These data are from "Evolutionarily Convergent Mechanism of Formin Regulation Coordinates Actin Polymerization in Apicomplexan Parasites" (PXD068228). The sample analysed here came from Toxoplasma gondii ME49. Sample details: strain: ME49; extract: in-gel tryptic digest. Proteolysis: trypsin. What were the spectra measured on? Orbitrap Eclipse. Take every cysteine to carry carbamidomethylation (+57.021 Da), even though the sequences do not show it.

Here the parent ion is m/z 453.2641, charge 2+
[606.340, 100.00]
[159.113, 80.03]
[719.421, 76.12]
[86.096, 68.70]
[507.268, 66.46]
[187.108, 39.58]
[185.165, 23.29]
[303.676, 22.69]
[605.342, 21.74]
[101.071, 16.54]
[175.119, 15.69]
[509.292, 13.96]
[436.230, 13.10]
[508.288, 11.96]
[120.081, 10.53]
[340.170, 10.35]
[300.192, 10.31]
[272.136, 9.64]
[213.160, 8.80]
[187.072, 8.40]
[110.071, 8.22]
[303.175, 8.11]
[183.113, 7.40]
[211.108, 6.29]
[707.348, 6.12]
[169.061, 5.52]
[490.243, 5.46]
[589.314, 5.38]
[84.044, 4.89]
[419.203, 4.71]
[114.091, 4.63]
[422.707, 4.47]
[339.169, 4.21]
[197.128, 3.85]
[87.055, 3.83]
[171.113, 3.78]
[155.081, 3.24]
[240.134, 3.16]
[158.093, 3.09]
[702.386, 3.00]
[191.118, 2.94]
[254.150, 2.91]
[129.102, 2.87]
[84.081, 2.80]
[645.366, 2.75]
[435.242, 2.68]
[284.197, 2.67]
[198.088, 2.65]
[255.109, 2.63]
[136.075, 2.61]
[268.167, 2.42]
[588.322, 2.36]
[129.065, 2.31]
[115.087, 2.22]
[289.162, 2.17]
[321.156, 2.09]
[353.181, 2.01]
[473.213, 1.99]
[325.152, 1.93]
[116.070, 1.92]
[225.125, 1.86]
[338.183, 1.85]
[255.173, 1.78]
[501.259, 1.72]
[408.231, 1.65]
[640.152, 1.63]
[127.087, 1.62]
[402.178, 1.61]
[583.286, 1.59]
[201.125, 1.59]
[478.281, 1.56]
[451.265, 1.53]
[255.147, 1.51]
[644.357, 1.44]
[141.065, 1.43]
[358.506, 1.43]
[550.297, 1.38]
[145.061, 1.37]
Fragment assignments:
175.119  y1
289.162  y2
436.230  y3
507.268  y4
606.340  y5
719.421  y6
187.108  b2
300.192  b3
158.093  y1-NH3
272.136  y2-NH3
419.203  y3-NH3
490.243  y4-NH3
589.314  y5-NH3
159.113  a2
171.113  internal-VA
185.165  internal-VL-CO
213.160  internal-VL
284.197  internal-LVA
86.096  immonium L/I
87.055  immonium N
120.081  immonium F
Top hit: SVLVAFNR (almost certain)
Molecular formula: C41H68N12O11
Theoretical neutral mass: 904.5131 Da
Precursor error: +0.7 ppm
Matched intensity: 69%
Bonds covered: 6 of 7
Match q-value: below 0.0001
Protein: Uncharacterized protein (TGME49_219710, S8FZD4)
Position in protein: 515-522
Observed mass: 904.514 Da
Order not fixed by the main ion series: S1-V2